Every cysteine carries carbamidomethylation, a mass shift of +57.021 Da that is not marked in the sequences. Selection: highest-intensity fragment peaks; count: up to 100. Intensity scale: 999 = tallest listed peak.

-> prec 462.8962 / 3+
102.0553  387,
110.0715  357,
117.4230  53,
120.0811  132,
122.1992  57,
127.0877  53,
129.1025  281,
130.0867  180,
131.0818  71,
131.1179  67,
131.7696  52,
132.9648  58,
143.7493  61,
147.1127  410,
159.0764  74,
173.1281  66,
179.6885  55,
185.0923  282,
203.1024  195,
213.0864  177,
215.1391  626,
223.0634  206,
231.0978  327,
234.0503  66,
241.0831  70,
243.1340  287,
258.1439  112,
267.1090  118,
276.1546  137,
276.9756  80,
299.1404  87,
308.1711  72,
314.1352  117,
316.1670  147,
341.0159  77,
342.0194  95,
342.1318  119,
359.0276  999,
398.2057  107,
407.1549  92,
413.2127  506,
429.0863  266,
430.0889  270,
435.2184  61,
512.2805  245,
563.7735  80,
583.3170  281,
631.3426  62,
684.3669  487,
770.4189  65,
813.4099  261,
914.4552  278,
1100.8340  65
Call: IEETTETAVHEK
Match confidence: firm
Chemical formula: C58H95N15O24 | Error: -0.5 ppm | Share of listed intensity explained: 62% | Cleavages seen: 9 of 11 | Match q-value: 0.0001 | Protein's organism: Danio rerio | Precursor neutral mass: 1385.667 Da | Order not shown by the fragments: I1-E2, E3-T4
Fragment matches: 147.11 y1, 276.15 y2, 413.21 y3, 512.28 y4, 583.32 y5, 684.37 y6, 813.41 y7, 914.46 y8, 243.13 b2, 129.10 y1-H2O, 130.09 y1-NH3, 258.14 y2-H2O, 398.21 y7-H2O 2+, 563.77 y10-H2O 2+, 215.14 a2, 185.09 internal TT-H2O, 203.10 internal TT, 213.09 internal ET-H2O, 231.10 internal ET, 267.11 internal HE, 308.17 internal AVH, 102.06 imm E, 110.07 imm H

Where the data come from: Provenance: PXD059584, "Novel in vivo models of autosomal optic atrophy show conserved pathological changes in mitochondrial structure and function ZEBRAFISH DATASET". This sample is of Danio rerio origin. Sample details: material: larval heads. Proteins were proteolysed with trypsin. MS/MS acquired on Q Exactive. Where isotope peaks gave a fragment's charge, it was converted to its singly charged m/z.